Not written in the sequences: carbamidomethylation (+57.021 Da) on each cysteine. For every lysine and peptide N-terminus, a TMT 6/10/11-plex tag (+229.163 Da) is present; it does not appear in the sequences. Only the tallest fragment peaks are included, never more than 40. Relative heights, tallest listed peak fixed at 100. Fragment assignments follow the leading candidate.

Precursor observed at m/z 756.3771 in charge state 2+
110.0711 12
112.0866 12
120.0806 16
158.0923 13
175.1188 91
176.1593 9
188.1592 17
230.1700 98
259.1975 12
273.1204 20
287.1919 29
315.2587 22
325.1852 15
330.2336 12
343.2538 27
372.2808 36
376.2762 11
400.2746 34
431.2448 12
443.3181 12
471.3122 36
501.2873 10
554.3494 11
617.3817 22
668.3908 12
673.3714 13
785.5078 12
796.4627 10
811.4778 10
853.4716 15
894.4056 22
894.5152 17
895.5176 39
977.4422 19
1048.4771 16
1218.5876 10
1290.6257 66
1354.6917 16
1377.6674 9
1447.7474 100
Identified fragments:
m/z 230.17: tag ion
m/z 175.12: y1+
m/z 372.28: a2+
m/z 471.31: b3+
m/z 400.27: b2+
m/z 287.19: b1+
m/z 894.41: y10+
m/z 273.12: y2-NH3+
m/z 977.44: y11-CH4SO+
m/z 1048.48: y12-CH4SO+
m/z 120.08: F immonium
m/z 853.47: b9-CH4SO+
m/z 158.09: y1-NH3+
m/z 443.32: a3+
m/z 259.20: a1+
m/z 112.09: R-NH3 immonium
m/z 668.39: b6-CH4SO+
m/z 554.35: b4-CH4SO+
Candidates, best first:
#1 GLAM[Oxidation]GGAGGASFDR | 0.80

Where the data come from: This sample is of Mus musculus origin. Liver lysed in SDS buffer with light iodoacetamide, DTT reduction and heavy iodoacetamide alkylation, TCA precipitation, Lys-C/trypsin digestion, TMT10plex labelling, high-pH reverse-phase fractionation into 7 fractions, nanoLC-MS/MS on Orbitrap Astral. Digestion of the proteins employed trypsin. Source instrument: Orbitrap Astral. Peaks come from MaxQuant's processed lists, in which most multiply charged fragments are given as 1+.